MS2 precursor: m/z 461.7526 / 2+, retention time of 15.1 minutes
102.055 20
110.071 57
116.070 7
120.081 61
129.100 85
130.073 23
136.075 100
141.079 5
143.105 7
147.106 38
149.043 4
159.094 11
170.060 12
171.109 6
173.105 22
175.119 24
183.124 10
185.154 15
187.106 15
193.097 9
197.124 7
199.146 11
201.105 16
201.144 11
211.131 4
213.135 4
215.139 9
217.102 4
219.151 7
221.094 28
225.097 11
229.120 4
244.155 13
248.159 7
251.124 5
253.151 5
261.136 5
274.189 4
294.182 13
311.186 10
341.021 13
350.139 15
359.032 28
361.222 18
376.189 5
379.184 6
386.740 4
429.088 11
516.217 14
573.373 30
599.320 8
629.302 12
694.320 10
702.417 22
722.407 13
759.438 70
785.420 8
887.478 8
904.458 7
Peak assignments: 102.055 [imm(E)]; 136.075 [imm(Y)]; 175.119 [y1+]; 193.097 [a2+]; 221.094 [b2+]; 274.189 [y2+]; 350.139 [b3+]; 361.222 [y3+]; 573.373 [y5+]; 702.417 [y6+]; 759.438 [y7+]
Ranking:
#1 YGEIVSVR	0.99
Calculated monoisotopic mass: 921.4920 Da
Mass error: -1.4 ppm
Share of listed intensity explained: 34%
Bond coverage: 6 of 7
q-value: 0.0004
Order taken from the database: I4-V5

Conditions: enzyme=trypsin.